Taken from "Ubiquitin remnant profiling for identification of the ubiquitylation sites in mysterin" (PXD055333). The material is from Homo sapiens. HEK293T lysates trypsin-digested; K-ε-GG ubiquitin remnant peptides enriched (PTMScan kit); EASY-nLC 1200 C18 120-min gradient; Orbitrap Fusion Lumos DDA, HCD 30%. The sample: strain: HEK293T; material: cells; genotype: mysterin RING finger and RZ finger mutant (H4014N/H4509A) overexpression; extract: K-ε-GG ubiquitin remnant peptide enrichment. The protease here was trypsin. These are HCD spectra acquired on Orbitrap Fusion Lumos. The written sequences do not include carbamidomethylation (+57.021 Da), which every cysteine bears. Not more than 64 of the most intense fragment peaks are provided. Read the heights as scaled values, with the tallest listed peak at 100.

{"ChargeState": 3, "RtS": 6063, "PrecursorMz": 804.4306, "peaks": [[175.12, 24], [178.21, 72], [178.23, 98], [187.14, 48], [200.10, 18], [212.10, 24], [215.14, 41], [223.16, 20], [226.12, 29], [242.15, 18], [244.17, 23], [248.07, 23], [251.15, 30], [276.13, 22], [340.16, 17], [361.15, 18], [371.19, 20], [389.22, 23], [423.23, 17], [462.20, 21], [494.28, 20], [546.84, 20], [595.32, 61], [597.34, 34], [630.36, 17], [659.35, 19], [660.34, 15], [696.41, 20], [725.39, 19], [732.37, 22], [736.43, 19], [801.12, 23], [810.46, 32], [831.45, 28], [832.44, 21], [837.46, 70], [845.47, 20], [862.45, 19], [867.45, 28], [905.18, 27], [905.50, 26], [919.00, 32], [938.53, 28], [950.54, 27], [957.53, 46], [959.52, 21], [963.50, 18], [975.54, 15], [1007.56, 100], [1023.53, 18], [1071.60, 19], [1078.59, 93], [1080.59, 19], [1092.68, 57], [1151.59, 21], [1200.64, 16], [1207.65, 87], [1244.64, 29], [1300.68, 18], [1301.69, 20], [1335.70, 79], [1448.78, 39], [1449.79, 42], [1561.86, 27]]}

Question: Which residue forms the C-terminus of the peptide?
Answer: Arginine, written R.

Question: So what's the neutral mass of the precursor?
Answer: (m/z − 1.00728) × 3 = 2410.270 Da.

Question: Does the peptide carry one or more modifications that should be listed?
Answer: Yes, it is modified: a diglycine remnant of ubiquitin on K15.

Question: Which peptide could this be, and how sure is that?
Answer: ITSCIFQLLQEAGIK[GG]TAFTR [secure]

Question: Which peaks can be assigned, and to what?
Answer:
175.12: y1
423.23: y3
494.28: y4
595.32: y5
837.46: y6
950.54: y7
1007.56: y8
1078.59: y9
1207.65: y10
1335.70: y11
1448.78: y12
1561.86: y13
845.47: y14 2+
919.00: y15 2+
975.54: y16 2+
215.14: b2
462.20: b4
963.50: b8
959.52: b16 2+
659.35: y11-H2O 2+
187.14: a2
242.15: int. QL
248.07: int. SC
276.13: int. FQ
361.15: int. SCI
371.19: int. LQE
389.22: int. IFQ
1449.79: y12 isotope